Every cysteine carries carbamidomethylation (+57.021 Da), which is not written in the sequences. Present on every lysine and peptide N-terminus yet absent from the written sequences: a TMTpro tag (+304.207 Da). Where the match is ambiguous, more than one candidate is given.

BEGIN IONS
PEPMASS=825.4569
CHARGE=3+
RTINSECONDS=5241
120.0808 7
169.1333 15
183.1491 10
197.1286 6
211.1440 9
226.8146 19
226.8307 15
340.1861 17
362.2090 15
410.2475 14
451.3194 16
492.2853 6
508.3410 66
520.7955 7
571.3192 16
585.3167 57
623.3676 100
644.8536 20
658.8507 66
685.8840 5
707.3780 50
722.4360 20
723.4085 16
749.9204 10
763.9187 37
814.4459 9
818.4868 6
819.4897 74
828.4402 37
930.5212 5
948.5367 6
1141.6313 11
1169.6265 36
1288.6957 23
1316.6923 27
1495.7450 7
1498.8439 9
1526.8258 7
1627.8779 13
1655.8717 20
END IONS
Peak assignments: 451.3194 = y1 +K, 508.3410 = y2 +G, 623.3676 = y3 +N[Deamidated], 722.4360 = y4 +V, 819.4897 = y5 +P, 410.2475 = y5++, 948.5367 = y6 +E, 723.4085 = b3 +RFD, 362.2090 = b3++, 492.2853 = b5++ +FL, 520.7955 = b6++ +G, 1169.6265 = b7 +E, 585.3167 = b7++, 1316.6923 = b8 +F, 658.8507 = b8++, 707.3780 = b9++ +P, 1526.8258 = b10 +L, 763.9187 = b10++, 1655.8717 = b11 +E, 828.4402 = b11++, 930.5212 = y6-H2O, 1141.6313 = y8-NH3, 571.3192 = y8-NH3++, 644.8536 = y9-NH3++, 1288.6957 = a8, 1498.8439 = a10, 1627.8779 = a11, 169.1333 = PV-CO internal, 183.1491 = PL-CO internal, 197.1286 = PV internal, 211.1440 = PL internal, 340.1861 = PLE internal, 120.0808 = imm F
Putative IDs: {"RFDFLGEFPLEPVN[Deamidated]GK": "99%"}
Molecular formula: C104[13C]14H178N22[15N]4O31
Monoisotopic mass: 2473.3502 Da
Explained intensity: 92%
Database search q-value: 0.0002
Residues the ladder does not order: R1-D3, F4-L5

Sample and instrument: The peptides result from digestion with trypsin. What were the spectra measured on? Orbitrap Fusion Lumos.